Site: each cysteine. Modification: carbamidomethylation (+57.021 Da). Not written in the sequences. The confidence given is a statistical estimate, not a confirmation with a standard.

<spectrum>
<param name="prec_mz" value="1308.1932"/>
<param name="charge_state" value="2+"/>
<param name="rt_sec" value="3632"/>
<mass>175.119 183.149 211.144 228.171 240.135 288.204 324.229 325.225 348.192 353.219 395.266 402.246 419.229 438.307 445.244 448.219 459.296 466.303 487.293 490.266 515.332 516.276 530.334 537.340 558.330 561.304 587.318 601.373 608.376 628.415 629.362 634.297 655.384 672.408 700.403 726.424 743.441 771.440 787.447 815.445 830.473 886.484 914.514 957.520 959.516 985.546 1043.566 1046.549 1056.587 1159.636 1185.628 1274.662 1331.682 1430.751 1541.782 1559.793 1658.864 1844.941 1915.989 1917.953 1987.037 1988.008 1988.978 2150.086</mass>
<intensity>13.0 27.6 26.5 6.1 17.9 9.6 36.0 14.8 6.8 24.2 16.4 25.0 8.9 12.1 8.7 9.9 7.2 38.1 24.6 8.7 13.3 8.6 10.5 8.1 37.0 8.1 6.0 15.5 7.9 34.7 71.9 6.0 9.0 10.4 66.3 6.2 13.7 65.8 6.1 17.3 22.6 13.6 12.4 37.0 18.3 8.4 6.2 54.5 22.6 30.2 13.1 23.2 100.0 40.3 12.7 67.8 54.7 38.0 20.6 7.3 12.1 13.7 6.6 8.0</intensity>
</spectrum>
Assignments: 175.119 is y1 +R | 288.204 is y2 +L | 402.246 is y3 +N | 515.332 is y4 +L | 628.415 is y5 +L | 743.441 is y6 +D | 830.473 is y7 +S | 959.516 is y8 +E | 1046.549 is y9 +S | 1159.636 is y10 +I | 1274.662 is y11 +D | 1331.682 is y12 +G | 1430.751 is y13 +V | 1559.793 is y14 +E | 1658.864 is y15 +V | 1844.941 is y16 +W | 1915.989 is y17 +A | 2150.086 is y19 +YA | 240.135 is b3 +AAP | 353.219 is b4 +I | 466.303 is b5 +L | 629.362 is b6 +Y | 700.403 is b7 +A | 771.440 is b8 +A | 957.520 is b9 +W | 1056.587 is b10 +V | 1185.628 is b11 +E | 1541.782 is y14-H2O | 325.225 is a4 | 438.307 is a5 | 601.373 is a6 | 672.408 is a7 | 183.149 is int. PI-CO | 211.144 is int. PI | 324.229 is int. PIL | 348.192 is int. LYA | 395.266 is int. APIL | 419.229 is int. LYAA | 487.293 is int. PILY | 558.330 is int. PILYA
Top hit: AAPILYAAWVEVGDISESDLLNLR, confident
PTMs: none; Calculated monoisotopic mass: 2614.3643 Da; Explained intensity: 85%; Bond coverage: 21 of 23; Species: Homo sapiens; Neutral mass: 2614.372 Da

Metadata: Taxon: Homo sapiens. Tandem mass spectra were obtained by HCD.